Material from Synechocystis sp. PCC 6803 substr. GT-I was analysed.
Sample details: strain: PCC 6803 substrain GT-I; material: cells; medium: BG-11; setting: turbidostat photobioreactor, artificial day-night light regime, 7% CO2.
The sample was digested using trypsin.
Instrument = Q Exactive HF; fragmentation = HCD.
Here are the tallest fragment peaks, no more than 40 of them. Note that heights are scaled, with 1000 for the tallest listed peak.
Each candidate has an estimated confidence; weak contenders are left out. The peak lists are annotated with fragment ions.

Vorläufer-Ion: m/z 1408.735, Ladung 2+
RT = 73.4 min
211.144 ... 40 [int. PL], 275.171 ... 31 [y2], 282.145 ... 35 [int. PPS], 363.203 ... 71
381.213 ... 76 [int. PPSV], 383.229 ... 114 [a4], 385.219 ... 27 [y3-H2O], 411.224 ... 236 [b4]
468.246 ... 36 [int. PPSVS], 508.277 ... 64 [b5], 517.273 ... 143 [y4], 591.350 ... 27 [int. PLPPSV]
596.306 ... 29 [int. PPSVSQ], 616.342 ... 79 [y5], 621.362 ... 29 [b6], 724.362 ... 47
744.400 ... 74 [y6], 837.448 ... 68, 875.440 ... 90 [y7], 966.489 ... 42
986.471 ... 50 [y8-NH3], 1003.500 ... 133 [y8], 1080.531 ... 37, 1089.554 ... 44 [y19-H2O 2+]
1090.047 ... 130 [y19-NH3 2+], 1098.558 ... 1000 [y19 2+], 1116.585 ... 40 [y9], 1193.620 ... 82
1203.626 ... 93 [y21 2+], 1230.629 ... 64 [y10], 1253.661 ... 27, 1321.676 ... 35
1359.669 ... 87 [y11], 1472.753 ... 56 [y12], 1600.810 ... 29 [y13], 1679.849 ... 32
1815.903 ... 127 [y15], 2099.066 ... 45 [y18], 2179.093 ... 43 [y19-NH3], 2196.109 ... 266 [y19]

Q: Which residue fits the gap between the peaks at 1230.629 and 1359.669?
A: For a gap of 129.040, the match is glutamate (E), with residue mass 129.043.

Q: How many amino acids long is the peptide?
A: It contains 25 residues.

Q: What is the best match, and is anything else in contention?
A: (pyro)-QSLVPLPPSVSQQIENIQMQVNQQK
Estimated probability: 99%

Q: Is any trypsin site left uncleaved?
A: No missed sites.

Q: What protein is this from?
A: Slr1600 protein (slr1600, P72985), residues 60 to 84.

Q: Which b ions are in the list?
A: b4, b5 and b6.

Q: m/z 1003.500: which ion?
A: You are looking at y8 at m/z 1003.500, which corresponds to the last 8 residues (QMQVNQQK), charge 1+.